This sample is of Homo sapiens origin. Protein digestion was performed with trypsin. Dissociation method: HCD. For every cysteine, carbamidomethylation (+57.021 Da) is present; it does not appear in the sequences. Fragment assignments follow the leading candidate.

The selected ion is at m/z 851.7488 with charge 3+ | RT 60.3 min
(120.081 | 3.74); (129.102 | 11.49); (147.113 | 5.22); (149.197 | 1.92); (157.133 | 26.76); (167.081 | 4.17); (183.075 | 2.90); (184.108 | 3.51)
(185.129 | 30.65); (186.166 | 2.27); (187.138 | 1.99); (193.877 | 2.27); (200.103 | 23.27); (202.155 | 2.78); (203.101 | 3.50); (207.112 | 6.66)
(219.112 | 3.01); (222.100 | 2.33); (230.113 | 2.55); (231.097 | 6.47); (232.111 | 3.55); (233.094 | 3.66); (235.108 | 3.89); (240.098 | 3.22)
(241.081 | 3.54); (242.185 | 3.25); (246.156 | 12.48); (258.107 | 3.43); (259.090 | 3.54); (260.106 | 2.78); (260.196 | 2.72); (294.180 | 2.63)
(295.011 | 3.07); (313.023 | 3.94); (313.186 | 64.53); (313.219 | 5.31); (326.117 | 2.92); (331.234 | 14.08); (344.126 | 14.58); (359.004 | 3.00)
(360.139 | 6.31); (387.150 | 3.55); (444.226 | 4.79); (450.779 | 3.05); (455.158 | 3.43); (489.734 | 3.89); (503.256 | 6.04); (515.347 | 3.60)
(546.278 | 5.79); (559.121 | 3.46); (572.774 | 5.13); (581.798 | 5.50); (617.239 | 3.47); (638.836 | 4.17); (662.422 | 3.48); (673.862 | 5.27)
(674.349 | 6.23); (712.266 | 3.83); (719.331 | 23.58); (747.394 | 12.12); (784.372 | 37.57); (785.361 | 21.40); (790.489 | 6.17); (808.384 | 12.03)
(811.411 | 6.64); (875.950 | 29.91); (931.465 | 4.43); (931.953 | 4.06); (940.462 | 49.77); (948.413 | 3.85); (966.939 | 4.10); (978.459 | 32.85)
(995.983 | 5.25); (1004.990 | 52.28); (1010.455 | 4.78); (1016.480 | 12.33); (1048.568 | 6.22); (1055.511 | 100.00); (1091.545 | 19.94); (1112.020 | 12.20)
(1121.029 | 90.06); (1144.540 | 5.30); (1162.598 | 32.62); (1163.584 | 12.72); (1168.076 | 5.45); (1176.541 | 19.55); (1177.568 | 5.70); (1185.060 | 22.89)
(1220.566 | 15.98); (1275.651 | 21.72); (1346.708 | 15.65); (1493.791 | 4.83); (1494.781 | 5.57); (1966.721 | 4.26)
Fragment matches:
  246.156 y2
  503.256 y4
  719.331 y6
  978.459 y8
  489.734 y8²⁺
  1091.545 y9
  546.278 y9²⁺
  1162.598 y10
  581.798 y10²⁺
  1275.651 y11
  1346.708 y12
  673.862 y12²⁺
  1493.791 y13
  747.394 y13²⁺
  811.411 y14²⁺
  875.950 y15²⁺
  940.462 y16²⁺
  1004.990 y17²⁺
  1055.511 y18²⁺
  1121.029 y19²⁺
  1185.060 y20²⁺
  1220.566 y21²⁺
  185.129 b2
  313.186 b3
  444.226 b4
  931.465 y16-H2O²⁺
  931.953 y16-NH3²⁺
  995.983 y17-H2O²⁺
  1112.020 y19-H2O²⁺
  1176.541 y20-NH3²⁺
  785.361 b7-H2O
  157.133 a2
  200.103 internal AQ
  203.101 internal TE-CO
  219.112 internal FA
  230.113 internal EQ-CO
  231.097 internal TE
  232.111 internal QM-CO
  233.094 internal MT
  240.098 internal EQ-H2O
  241.081 internal EE-H2O
  242.185 internal LK
  258.107 internal EQ
  259.090 internal EE
  260.106 internal QM
  360.139 internal TEE
  387.150 internal EEQ
  120.081 imm F
Proposed sequence: IAQMTEEEQFALALKMSEQEAR 0.99
PTMs: none
Mass error: -0.2 ppm
Matched intensity: 76%
Cleavages seen: 17 of 21
From protein: BRCA1-A complex subunit RAP80 (UIMC1, Q96RL1)
Order not fixed by the main ion series: K15-M16, S17-E18, Q19-E20, A21-R22